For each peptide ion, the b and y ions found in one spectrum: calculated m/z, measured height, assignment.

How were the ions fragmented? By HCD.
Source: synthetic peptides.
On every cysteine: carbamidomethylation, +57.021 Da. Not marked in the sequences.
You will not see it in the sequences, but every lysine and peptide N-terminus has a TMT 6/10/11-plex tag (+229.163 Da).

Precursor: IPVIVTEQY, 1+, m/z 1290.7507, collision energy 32
[
343.254;100% b1
652.460;77% b4
751.528;51% b5
539.375;50% b3
981.618;23% b7
852.576;21% b6
1109.677;13% b8
948.504;11% y8
440.307;8% b2
540.230;2% y4
752.383;1% y6
]

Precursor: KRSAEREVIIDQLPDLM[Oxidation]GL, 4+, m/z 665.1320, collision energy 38
[
586.021;100% b11^3
737.095;79% b15^3
628.707;73% b12^3
666.402;42% b13^3
878.528;26% b11^2
189.123;21% y2
942.557;17% b12^2
132.102;16% y1
336.159;12% y3
999.099;8% b13^2
1105.139;8% b15^2
547.679;5% b10^3
472.289;4% b8^3
509.984;4% b9^3
774.790;4% b16^3
439.266;3% b7^3
593.875;3% b6^2
698.753;3% b14^3
764.472;3% b9^2
294.218;2% b1^2
372.268;2% b2^2
515.824;2% b5^2
658.396;2% b7^2
661.323;2% y6
707.930;2% b8^2
821.014;2% b10^2
449.243;1% y4
]

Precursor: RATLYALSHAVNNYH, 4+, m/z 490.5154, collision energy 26
[
553.332;100% b8^2
156.077;79% y1
414.910;74% b9^3
547.641;65% b13^3
438.589;52% b10^3
646.294;40% y5
601.995;34% b14^3
717.331;34% y6
509.626;32% b12^3
509.816;29% b7^2
547.226;27% y4
471.612;20% b11^3
820.957;15% b13^2
453.274;13% b6^2
621.861;12% b9^2
319.140;10% y2
427.699;9% y7^2
657.380;7% b10^2
706.914;6% b11^2
644.807;5% y11^2
763.936;5% b12^2
433.183;3% y3
563.275;3% y10^2
]

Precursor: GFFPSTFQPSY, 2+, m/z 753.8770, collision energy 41
[
581.328;100% b3
434.260;60% b2
269.113;28% y2
866.461;27% b6
366.166;24% y3
765.413;24% b5
287.192;16% b1
182.081;13% y1
1013.529;8% b7
678.381;5% b4
1141.588;4% b8
]

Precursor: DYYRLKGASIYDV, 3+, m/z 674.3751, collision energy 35
[
756.932;100% b9^2
757.432;100% y11^2
345.197;91% b1
233.113;82% y2
813.474;82% b10^2
838.964;73% y12^2
952.520;45% b12^2
118.086;36% y1
895.006;36% b11^2
414.216;27% b4^2
508.260;27% b2
396.177;18% y3
671.324;18% b3
713.416;18% b8^2
649.387;9% b6^2
]